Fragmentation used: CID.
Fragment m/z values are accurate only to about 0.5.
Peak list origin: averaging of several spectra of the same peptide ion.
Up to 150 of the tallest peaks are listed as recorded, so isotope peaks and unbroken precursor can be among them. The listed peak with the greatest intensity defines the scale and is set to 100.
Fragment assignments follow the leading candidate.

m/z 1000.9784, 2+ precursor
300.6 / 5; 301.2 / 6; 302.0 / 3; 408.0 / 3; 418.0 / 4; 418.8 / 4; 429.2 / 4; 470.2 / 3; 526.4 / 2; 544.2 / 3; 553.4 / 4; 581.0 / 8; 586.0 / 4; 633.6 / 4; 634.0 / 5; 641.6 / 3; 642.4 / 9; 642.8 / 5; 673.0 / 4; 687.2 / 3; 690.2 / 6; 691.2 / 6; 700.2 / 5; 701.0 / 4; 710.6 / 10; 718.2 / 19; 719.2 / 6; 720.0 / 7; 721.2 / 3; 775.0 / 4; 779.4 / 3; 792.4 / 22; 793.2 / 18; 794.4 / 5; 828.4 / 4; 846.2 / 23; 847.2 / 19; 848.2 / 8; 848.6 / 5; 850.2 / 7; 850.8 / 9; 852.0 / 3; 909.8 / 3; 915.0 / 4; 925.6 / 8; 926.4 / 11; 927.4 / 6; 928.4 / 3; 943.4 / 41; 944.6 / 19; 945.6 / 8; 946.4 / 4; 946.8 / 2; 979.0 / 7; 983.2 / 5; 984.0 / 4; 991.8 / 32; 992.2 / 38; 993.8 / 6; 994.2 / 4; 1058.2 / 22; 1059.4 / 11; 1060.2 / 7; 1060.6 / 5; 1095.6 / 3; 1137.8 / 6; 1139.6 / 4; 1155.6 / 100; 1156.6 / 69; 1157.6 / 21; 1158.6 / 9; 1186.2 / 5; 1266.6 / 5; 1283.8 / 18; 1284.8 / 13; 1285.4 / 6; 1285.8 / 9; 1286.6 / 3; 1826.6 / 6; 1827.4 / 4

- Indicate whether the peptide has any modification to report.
  Yes. Mods: acetylation on the N-terminus.

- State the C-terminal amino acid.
  That is arginine (R).

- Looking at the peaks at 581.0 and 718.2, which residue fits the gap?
  The interval measures 137.2 and matches histidine (H), residue mass 137.1.

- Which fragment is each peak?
  418.0 -> b3, 470.2 -> y4-NH3, 581.0 -> b4, 642.4 -> y11²⁺, 687.2 -> y6, 690.2 -> a5, 700.2 -> b5-H2O, 710.6 -> y12²⁺, 718.2 -> b5, 719.2 -> b5 13C, 792.4 -> y13²⁺, 828.4 -> b6-H2O, 846.2 -> b6, 926.4 -> b7-NH3 or y8-NH3, 943.4 -> y8, 944.6 -> y8 13C, 992.2 -> precursor-H2O²⁺, 1058.2 -> b8 or y9, 1155.6 -> y10, 1156.6 -> y10 13C, 1186.2 -> b9, 1266.6 -> y11-NH3, 1283.8 -> y11, 1284.8 -> y11 13C, 1826.6 -> b15, 1827.4 -> b15 13C

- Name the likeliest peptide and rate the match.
  (+42.01)-MEDYHKPDQQTVQALR (prob. 0.99)

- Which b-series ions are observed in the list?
  b3, b4, b5, b6, b9 and b15.

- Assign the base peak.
  What appears at m/z 1155.6 is y10, namely the last 10 residues (PDQQTVQALR), charge 1+.